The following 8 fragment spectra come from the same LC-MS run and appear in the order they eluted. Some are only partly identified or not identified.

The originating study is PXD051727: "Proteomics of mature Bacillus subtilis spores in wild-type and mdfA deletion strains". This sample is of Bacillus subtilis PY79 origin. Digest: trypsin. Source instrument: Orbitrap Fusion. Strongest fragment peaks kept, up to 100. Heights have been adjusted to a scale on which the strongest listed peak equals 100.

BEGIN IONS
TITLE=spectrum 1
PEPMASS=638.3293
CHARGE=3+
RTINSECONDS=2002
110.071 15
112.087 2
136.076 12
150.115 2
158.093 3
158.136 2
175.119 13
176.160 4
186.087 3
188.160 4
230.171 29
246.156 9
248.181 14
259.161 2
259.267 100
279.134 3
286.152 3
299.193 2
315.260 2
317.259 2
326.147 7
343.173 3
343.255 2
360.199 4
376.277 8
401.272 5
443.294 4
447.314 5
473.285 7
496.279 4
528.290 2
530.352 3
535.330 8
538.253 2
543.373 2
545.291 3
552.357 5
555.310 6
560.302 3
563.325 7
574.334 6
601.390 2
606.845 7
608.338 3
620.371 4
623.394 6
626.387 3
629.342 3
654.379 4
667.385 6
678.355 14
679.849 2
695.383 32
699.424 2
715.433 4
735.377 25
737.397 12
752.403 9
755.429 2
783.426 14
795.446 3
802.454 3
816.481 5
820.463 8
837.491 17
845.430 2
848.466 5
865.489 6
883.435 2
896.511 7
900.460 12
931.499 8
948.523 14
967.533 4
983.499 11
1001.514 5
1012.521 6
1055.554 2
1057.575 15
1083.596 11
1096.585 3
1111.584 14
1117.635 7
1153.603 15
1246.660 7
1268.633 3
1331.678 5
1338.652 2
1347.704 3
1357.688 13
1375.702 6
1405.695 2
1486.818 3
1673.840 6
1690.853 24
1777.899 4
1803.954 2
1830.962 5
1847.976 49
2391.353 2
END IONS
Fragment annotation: {"110.071": "Imm-H", "112.087": "Imm-R-NH3", "136.076": "Imm-Y", "158.093": "y1-NH3", "175.119": "y1", "230.171": "whole tag", "286.152": "y2-NH3", "343.173": "y3-NH3", "360.199": "y3", "443.294": "b2", "473.285": "y4", "552.357": "a3", "563.325": "b3-NH3", "574.334": "y5", "667.385": "a4", "678.355": "b4-NH3", "695.383": "b4", "735.377": "b5-NH3", "737.397": "y6", "752.403": "b5", "837.491": "a6", "848.466": "b6-NH3", "865.489": "b6", "883.435": "y7-NH3", "900.460": "y7", "948.523": "b7-CH4SO", "983.499": "y8-CH4SO", "1012.521": "b7", "1096.585": "y9-CH4SO", "1111.584": "b8-CH4SO", "1153.603": "y10-CH4SO", "1268.633": "y11-CH4SO", "1338.652": "b9", "1375.702": "b10-CH4SO", "1405.695": "y12-CH4SO"}
Rank 1: (+229.16)-GRHDGLM(+15.99)YYTIGQR selected as M+1 - near certain, 99%

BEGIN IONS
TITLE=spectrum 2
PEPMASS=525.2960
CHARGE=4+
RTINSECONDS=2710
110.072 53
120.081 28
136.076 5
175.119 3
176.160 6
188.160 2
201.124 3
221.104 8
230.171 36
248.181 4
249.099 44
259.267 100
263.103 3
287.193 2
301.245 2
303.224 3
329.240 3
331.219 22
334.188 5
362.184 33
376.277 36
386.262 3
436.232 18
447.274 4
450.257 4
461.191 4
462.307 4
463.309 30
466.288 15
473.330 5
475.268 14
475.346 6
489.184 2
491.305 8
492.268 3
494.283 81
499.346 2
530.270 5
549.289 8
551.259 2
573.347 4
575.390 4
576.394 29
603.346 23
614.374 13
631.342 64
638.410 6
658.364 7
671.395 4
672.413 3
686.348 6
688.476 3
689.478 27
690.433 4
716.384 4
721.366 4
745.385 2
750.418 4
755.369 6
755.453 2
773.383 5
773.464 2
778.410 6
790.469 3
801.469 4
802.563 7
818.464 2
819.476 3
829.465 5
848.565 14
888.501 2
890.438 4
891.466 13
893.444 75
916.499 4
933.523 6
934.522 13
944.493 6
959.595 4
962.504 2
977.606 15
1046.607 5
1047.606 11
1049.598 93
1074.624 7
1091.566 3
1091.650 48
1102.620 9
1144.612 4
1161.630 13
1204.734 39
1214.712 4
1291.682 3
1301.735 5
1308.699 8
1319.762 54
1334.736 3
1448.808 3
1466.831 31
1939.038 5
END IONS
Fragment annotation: {"110.072": "Imm-H", "120.081": "Imm-F", "136.076": "Imm-Y", "230.171": "whole tag", "263.103": "internal FD", "303.224": "a1", "331.219": "b1", "376.277": "y1", "466.288": "a2", "491.305": "y2", "494.283": "b2", "603.346": "a3", "631.342": "b3", "716.384": "internal NEK(+229.16)D", "750.418": "a4", "778.410": "b4", "848.565": "y3", "893.444": "b5", "959.595": "y4-H2O", "977.606": "y4", "1074.624": "y5-NH3", "1091.650": "y5", "1204.734": "y6", "1319.762": "y7", "1448.808": "y8-H2O", "1466.831": "y8"}
Rank 1: (+229.16)-TYHFDINEK(+229.16)DK(+229.16) selected as M+1 - near certain, 99%

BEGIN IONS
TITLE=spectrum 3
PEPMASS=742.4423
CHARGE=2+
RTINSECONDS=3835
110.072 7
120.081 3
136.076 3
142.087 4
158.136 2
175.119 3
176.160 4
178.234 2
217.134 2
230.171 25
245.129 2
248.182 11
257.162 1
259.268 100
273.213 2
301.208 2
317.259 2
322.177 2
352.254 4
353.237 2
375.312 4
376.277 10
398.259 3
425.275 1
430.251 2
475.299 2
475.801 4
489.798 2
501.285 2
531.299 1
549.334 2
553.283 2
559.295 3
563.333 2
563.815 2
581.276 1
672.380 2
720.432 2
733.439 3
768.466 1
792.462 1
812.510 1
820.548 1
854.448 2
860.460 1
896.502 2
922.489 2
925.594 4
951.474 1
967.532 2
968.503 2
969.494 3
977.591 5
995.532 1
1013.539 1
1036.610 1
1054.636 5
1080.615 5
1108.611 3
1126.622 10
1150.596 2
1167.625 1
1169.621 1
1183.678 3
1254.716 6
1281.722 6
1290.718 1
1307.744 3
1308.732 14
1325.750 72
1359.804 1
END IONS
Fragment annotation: none
Rank 1: unassigned

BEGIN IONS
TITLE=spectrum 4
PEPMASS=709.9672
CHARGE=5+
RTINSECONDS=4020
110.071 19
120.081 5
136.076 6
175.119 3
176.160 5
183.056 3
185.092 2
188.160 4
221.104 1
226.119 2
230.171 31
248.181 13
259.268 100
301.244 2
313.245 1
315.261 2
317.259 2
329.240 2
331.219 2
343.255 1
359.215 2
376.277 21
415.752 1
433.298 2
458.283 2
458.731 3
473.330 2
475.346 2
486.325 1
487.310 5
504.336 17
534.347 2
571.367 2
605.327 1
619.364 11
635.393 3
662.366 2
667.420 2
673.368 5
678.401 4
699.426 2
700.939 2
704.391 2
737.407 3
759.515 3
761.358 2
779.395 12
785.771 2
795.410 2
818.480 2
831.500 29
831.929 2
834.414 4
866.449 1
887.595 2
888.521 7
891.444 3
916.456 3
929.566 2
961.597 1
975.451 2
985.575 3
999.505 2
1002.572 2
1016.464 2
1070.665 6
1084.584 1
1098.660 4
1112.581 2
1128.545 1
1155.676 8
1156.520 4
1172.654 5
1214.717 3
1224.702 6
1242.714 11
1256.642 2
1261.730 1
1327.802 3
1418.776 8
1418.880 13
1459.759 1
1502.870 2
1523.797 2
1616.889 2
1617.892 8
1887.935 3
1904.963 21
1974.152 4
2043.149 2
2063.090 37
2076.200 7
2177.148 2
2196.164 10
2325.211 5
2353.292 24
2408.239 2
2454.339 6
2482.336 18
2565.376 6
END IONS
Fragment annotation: {"110.071": "Imm-H", "120.081": "Imm-F", "136.076": "Imm-Y", "230.171": "whole tag", "331.219": "a1", "359.215": "b1", "376.277": "y1", "458.731": "y5 2+", "486.325": "y2-H2O", "487.310": "y2-NH3", "504.336": "y2", "619.364": "y3", "678.401": "b9 2+", "737.407": "internal DK(+229.16)TY", "779.395": "y4", "831.500": "b3", "888.521": "b4", "916.456": "y5", "985.575": "b5", "1070.665": "a6", "1098.660": "b6", "1155.676": "b7", "1214.717": "a8", "1224.702": "b8-H2O", "1242.714": "b8", "1502.870": "b10", "1617.892": "b11", "2076.200": "b13"}
Rank 1: (+229.16)-EK(+229.16)DGPLGSLFDK(+229.16)TYDEM(+15.99)HC(+57.02)N(+0.98)QK(+229.16) - near certain, 99%

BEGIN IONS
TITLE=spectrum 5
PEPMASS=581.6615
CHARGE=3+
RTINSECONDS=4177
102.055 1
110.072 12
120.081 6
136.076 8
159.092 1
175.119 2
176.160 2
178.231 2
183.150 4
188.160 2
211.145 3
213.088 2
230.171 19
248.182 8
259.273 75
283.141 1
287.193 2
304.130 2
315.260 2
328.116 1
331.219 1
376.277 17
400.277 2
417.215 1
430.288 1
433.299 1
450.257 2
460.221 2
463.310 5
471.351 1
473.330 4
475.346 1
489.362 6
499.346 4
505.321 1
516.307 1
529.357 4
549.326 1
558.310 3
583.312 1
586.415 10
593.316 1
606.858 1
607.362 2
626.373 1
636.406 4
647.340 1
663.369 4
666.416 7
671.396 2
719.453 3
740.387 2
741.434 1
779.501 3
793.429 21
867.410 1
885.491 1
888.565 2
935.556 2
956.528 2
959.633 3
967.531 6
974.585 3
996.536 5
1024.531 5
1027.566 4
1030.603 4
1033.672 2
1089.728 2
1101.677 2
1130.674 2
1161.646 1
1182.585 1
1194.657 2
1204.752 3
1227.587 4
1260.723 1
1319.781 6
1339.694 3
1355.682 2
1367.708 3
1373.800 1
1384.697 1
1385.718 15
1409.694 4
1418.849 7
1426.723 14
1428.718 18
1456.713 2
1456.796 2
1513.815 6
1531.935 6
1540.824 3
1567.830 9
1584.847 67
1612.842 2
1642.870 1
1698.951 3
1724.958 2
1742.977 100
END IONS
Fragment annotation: {"102.055": "Imm-E", "136.076": "Imm-Y", "230.171": "whole tag", "287.193": "b1", "376.277": "y1", "450.257": "b2", "505.321": "y2", "549.326": "b3", "663.369": "b4", "719.453": "y4", "967.531": "y6", "996.536": "a7", "1024.531": "b7", "1194.657": "y8", "1367.708": "b10", "1456.796": "y10", "1742.977": "prec"}
Rank 1: (+229.16)-GYVNLPELTEK(+229.16), carrying a sodium ion in place of a proton (+21.982 Da) at an undetermined site - toss-up, 40%; or something unlisted - toss-up, 60%

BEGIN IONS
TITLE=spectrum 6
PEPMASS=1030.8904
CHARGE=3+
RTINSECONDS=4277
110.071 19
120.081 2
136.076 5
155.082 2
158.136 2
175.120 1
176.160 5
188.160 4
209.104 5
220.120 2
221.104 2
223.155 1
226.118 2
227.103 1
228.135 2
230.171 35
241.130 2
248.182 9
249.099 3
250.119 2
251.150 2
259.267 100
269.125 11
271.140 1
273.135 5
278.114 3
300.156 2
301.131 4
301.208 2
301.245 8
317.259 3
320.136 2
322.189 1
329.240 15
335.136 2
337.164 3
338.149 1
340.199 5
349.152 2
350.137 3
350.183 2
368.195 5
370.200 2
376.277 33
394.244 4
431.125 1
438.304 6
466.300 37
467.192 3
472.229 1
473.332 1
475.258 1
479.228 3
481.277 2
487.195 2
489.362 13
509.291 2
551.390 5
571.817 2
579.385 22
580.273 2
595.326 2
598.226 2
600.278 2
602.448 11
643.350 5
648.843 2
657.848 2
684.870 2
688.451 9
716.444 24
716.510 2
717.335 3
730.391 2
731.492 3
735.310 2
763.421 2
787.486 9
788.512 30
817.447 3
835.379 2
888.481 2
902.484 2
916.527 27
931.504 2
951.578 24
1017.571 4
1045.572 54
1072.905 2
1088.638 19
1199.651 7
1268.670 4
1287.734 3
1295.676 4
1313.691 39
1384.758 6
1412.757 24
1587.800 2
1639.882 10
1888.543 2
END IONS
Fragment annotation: {"110.071": "Imm-H", "136.076": "Imm-Y", "155.082": "internal PG", "209.104": "internal HA", "223.155": "internal HI-CO", "227.103": "internal EP", "228.135": "internal LN", "230.171": "whole tag", "250.119": "internal NY-CO", "251.150": "internal HI", "269.125": "internal PGN", "271.140": "internal GNV", "273.135": "internal HY-CO", "278.114": "internal NY", "300.156": "internal GEL", "301.131": "internal HY", "301.245": "a1", "320.136": "internal HAE-H2O", "322.189": "internal IHA", "329.240": "b1", "337.164": "internal AQH", "338.149": "internal HAE", "349.152": "internal NYA", "350.137": "internal YGE", "368.195": "internal PGNV", "376.277": "y1", "394.244": "b5 2+", "438.304": "a2", "466.300": "b2", "467.192": "internal HAEE", "481.277": "internal PGNVL", "487.195": "internal HYGE", "489.362": "y2", "551.390": "a3", "571.817": "b8 2+", "579.385": "b3", "595.326": "internal PGNVLN", "602.448": "y3", "688.451": "a4", "716.444": "b4", "731.492": "y4", "763.421": "b12 2+", "787.486": "b5", "788.512": "y5", "916.527": "b6", "951.578": "y6", "1017.571": "a7", "1045.572": "b7", "1088.638": "y7", "1199.651": "b9", "1287.734": "y9", "1295.676": "b10-H2O", "1313.691": "b10", "1384.758": "a11", "1412.757": "b11", "1639.882": "b13"}
Rank 1: (+229.16)-VHIHAEEPGNVLNYAQHYGELIK(+229.16) selected as M+1 - near certain, 98%

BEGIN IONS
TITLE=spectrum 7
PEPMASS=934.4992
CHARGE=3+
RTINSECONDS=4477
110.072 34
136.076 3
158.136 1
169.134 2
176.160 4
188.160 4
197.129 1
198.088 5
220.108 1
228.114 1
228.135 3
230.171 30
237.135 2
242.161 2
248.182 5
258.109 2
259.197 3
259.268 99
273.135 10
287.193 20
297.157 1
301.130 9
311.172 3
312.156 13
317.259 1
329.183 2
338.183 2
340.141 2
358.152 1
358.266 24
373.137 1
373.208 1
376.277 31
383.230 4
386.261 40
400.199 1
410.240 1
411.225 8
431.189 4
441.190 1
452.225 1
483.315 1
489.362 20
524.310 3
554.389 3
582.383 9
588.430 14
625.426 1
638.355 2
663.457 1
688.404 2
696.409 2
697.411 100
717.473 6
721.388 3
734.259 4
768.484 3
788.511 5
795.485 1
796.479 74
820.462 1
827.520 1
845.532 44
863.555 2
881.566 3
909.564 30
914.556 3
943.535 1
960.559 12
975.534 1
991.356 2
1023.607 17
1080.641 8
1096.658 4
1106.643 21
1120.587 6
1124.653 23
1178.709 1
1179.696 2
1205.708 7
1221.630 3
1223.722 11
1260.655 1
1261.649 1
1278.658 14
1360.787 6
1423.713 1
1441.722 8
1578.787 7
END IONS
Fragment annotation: {"110.072": "Imm-H", "136.076": "Imm-Y", "169.134": "internal VP-CO", "197.129": "internal VP", "228.135": "internal IN", "230.171": "whole tag", "237.135": "internal VH", "258.109": "internal GAE", "259.197": "a1", "273.135": "internal HY-CO", "287.193": "b1", "301.130": "internal HY", "311.172": "internal INT-H2O", "312.156": "internal PVD", "329.183": "internal INT", "338.183": "internal TVH", "358.152": "internal HYG", "358.266": "a2", "373.137": "internal N(+0.98)GAE", "376.277": "y1", "386.261": "b2", "400.199": "internal VHY", "411.225": "internal VPVD", "452.225": "internal NTVH", "483.315": "b3", "489.362": "y2", "524.310": "internal PVDVI", "554.389": "a4", "582.383": "b4", "588.430": "y3", "638.355": "internal PVDVIN", "697.411": "b5", "717.473": "y4", "768.484": "a6", "788.511": "y5", "796.479": "b6", "827.520": "y6-H2O", "845.532": "y6", "881.566": "a7", "909.564": "b7", "943.535": "y7-NH3", "960.559": "y7", "1023.607": "b8", "1096.658": "a9", "1106.643": "b9-H2O", "1120.587": "y8", "1124.653": "b9", "1205.708": "b10-H2O", "1221.630": "y9", "1223.722": "b10", "1260.655": "y10-H2O", "1261.649": "y10-H2O isotope", "1278.658": "y10", "1360.787": "b11", "1423.713": "y11-H2O", "1441.722": "y11", "1578.787": "y12"}
Rank 1: (+229.16)-GVPVDVINTVHYGTC(+57.02)N(+0.98)GAEVLK(+229.16) - near certain, 99%

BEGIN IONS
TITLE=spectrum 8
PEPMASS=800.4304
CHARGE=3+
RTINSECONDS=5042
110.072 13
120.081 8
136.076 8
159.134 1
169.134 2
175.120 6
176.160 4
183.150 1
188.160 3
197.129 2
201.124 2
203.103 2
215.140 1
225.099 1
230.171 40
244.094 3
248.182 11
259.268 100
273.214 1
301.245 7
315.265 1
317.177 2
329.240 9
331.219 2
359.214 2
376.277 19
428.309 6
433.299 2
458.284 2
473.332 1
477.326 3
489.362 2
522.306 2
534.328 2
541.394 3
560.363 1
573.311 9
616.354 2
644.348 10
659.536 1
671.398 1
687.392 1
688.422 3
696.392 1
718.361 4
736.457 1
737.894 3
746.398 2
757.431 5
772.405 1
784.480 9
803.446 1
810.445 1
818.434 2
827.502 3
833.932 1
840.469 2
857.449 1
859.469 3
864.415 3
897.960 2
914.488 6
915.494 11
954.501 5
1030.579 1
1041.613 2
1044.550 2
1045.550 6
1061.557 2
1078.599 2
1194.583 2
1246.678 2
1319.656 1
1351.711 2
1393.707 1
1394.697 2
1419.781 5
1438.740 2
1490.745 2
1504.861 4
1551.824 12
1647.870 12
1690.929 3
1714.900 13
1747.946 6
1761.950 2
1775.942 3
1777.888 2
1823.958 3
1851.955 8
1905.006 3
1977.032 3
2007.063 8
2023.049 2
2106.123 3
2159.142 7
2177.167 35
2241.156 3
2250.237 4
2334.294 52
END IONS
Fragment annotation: {"230.171": "whole tag", "301.245": "a1", "329.240": "b1", "376.277": "y1", "428.309": "b2", "477.326": "y2", "541.394": "b3", "560.363": "y3-CH4SO", "688.422": "y4-CH4SO", "784.480": "b5", "803.446": "y5-CH4SO", "1030.579": "y7-CH4SO", "1041.613": "b8", "1351.711": "y10-CH4SO", "1419.781": "b11", "1438.740": "y11-CH4SO", "1551.824": "y12-CH4SO", "1647.870": "b13", "1747.946": "a14", "1775.942": "b14", "2007.063": "y16-CH4SO"}
Rank 1: (+229.16)-VVLQDLSGIENIDQM(+15.99)TK(+229.16) with a sodium ion in place of a proton (+21.982 Da); the site is not settled - toss-up, 40%; or something unlisted - toss-up, 60%